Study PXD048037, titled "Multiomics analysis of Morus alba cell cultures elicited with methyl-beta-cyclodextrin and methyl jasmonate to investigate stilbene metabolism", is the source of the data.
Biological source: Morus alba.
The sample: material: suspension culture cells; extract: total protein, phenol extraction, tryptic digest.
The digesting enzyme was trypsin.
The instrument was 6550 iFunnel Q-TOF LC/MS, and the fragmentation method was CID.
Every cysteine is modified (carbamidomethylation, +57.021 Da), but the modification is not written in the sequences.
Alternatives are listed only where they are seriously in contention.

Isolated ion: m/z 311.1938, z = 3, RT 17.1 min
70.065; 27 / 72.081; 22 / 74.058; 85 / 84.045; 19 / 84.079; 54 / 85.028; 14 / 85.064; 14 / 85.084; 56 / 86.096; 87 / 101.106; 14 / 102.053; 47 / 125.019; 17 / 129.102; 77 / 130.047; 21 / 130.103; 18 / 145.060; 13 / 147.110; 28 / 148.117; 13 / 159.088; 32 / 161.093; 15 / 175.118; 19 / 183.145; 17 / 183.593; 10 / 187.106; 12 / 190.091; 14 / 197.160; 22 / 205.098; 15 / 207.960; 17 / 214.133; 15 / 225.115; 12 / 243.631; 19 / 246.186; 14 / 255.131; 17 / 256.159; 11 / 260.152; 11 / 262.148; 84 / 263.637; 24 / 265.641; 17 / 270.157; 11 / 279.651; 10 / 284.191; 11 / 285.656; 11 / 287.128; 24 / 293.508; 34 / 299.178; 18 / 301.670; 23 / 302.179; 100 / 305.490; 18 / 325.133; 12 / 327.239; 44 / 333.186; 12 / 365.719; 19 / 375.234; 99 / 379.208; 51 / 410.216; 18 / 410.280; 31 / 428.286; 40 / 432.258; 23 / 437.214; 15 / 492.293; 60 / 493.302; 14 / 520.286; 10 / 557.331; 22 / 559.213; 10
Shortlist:
  KVVTELSR (good, 90%)
Modified residues: none; Elemental formula: C40H74N12O13; Theoretical neutral mass: 930.5498 Da; Explained intensity: 27%; Source protein: Chaperone protein (L484_004713, W9RSC3); Observed mass: 930.560 Da; Order not fixed by the main ion series: K1-V3
Peak labels:
V immonium	72.08
E-H2O immonium	84.05
L/I immonium	86.10
a1+	101.11
y1+	175.12
y2+	262.15
b3+	327.24
y3+	375.23
b4-H2O+	410.28
b4+	428.29
b5+	557.33